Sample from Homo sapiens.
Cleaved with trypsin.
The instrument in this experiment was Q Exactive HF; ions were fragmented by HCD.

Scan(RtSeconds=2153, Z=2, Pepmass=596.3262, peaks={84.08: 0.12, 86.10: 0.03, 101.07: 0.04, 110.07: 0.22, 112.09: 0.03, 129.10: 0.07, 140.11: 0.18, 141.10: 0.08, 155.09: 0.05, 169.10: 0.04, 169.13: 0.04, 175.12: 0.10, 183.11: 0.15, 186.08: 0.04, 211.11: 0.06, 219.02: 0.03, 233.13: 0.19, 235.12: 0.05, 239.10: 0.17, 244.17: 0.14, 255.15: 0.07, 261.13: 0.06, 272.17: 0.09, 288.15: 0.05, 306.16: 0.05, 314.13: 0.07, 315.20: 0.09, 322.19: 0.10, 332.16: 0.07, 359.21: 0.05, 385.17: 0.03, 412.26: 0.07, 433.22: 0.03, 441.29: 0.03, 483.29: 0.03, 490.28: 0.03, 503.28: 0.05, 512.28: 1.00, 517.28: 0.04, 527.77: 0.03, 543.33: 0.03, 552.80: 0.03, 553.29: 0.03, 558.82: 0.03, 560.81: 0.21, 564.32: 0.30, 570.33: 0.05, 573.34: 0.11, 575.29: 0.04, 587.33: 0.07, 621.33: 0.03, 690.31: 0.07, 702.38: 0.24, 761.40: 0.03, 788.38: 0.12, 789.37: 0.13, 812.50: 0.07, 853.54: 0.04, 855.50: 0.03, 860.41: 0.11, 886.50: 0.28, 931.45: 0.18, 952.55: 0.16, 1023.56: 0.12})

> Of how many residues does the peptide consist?
Residue count: 10.

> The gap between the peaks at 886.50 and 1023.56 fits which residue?
Observed 137.06, residue mass 137.06, matched to histidine (H).

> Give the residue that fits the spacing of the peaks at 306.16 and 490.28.
The match is lysine (K) with propionylation: gap 184.12, residue mass 184.12.

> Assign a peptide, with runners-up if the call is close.
APHK[Propionyl]ESTLPR 0.90

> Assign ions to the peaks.
512.28: y8^2
886.50: y7
702.38: y6
110.07: Imm-H
560.81: y9^2
1023.56: y8
573.34: y5
322.19: HK[Propionyl] internal
175.12: y1
272.17: y2
141.10: a2
587.33: precursor-H2O^2
255.15: y2-NH3
288.15: b3-H2O
306.16: b3
235.12: PH internal
503.28: y8-H2O^2
169.10: b2
86.10: Imm-L/I
490.28: b4
112.09: Imm-R-NH3